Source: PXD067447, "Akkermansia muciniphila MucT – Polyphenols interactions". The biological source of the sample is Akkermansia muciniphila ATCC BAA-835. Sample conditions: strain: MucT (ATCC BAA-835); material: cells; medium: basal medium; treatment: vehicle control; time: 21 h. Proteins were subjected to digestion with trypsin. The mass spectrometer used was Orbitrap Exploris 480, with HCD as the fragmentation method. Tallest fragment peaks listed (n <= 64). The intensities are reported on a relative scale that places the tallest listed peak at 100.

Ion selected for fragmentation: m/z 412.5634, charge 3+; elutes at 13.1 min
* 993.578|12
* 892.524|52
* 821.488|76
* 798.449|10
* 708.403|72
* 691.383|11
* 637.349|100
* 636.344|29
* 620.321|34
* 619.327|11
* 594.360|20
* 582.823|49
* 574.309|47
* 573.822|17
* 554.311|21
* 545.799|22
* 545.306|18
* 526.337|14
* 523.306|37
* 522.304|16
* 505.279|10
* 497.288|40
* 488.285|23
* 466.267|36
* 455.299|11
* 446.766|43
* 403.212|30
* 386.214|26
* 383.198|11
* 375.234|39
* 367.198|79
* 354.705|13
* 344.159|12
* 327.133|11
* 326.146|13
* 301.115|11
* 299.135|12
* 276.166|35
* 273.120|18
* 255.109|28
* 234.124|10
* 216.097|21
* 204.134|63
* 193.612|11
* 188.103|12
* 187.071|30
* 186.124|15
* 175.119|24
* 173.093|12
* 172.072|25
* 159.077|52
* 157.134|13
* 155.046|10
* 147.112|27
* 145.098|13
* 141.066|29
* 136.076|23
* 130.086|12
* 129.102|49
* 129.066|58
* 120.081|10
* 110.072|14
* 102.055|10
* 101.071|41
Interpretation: AGNTALNKVYGK
Posterior probability: 0.99
PTMs: none | Backbone bonds with an ion: 11 of 11 | From protein: Sialate O-acetylesterase domain-containing protein (Amuc_0454, B2UNI0) | Location: 390-401 | Order not fixed by the main ion series: none
Assigned peaks:
101.071 a2
129.066 b2
129.102 y1-H2O
130.086 y1-NH3
136.076 imm. Y
145.098 int. TA-CO
147.112 y1
172.072 int. GN
173.093 int. TA
186.124 y2-H2O
188.103 int. NT-CO
204.134 y2
216.097 int. NT
255.109 int. GNT-H2O
273.120 int. GNT
326.146 b4-H2O
327.133 b4-NH3
344.159 b4
354.705 y6^2
367.198 y3
446.766 y8^2
455.299 int. LNKV
466.267 y4
488.285 y9-H2O^2
497.288 y9^2
505.279 int. NKVY
545.306 y10-H2O^2
545.799 y10-NH3^2
554.311 y10^2
573.822 y11-H2O^2
574.309 y11-NH3^2
582.823 y11^2
594.360 y5
691.383 y6-NH3
708.403 y6
821.488 y7
892.524 y8
993.578 y9